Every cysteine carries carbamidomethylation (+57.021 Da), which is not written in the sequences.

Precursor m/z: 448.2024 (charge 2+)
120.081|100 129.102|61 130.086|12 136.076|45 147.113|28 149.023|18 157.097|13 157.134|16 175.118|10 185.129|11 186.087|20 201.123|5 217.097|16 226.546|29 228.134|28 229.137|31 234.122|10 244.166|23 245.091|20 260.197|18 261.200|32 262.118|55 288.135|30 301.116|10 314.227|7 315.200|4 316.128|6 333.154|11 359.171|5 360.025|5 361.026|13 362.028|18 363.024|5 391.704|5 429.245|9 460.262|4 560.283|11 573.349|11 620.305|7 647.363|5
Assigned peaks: 147.11 -> y1 | 244.17 -> y2 | 315.20 -> y3 | 429.25 -> y4 | 560.28 -> y5 | 129.10 -> y1-H2O | 130.09 -> y1-NH3 | 136.08 -> immonium Y
Proposed sequence: DGYMNAPK
ID confidence: confident, 99%
Mods: none | Chemical formula: C38H58N10O13S | Calculated monoisotopic mass: 894.3906 Da | Bond coverage: 5 of 7 | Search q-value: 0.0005 | Source protein: Peptidase family protein (Ferpe_1344, H9UD28) | Protein's organism: Fervidobacterium pennivorans | Neutral mass: 894.390 Da | Residues the ladder does not order: D1-Y3

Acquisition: organism=Fervidobacterium pennivorans DSM 9078. Experimental condition: strain: DSM 9078; genome: CP003260. Proteolytic enzyme: trypsin. Run on Orbitrap Exploris 480.